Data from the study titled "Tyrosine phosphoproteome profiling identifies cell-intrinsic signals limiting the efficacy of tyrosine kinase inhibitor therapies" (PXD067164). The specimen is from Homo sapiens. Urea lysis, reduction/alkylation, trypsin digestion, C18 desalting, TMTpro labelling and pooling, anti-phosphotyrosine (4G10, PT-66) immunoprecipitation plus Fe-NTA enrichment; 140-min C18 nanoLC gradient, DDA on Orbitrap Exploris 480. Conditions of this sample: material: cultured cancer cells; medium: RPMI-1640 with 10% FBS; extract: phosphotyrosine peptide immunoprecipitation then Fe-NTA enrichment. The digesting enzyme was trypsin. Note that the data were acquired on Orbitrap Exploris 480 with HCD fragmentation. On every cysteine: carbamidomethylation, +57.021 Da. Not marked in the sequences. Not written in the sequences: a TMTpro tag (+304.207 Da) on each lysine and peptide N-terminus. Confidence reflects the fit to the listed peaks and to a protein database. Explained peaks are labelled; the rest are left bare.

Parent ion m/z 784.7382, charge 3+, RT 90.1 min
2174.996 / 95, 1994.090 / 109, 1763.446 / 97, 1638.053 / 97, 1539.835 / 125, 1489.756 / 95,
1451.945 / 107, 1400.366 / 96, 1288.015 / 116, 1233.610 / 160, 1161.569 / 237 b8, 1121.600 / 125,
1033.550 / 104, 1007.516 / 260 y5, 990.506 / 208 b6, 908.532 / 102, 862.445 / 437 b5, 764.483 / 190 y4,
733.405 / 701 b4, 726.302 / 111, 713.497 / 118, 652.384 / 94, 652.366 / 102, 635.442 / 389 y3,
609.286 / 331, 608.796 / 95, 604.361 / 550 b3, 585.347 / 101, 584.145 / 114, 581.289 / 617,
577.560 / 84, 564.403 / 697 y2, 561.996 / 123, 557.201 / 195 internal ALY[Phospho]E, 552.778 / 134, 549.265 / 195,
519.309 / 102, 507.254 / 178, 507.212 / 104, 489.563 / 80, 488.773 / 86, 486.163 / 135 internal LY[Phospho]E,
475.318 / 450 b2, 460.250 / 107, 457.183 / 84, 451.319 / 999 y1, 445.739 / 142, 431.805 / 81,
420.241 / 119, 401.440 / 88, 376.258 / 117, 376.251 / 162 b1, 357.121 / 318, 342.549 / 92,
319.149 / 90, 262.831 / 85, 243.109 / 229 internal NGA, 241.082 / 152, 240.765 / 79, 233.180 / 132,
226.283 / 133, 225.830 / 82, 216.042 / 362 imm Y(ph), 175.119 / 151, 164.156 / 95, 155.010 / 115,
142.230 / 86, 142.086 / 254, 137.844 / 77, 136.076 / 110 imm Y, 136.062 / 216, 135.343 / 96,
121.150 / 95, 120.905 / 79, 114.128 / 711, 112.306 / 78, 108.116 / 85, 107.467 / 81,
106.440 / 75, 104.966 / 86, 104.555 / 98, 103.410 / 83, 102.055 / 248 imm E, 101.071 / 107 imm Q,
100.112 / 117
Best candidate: AVEEEQNGALY[Phospho]EAIK [0.99]
PTMs: phosphorylation on Y11
Theoretical neutral mass: 2351.1907 Da
Error: +0.9 ppm
Bonds covered: 12 of 14
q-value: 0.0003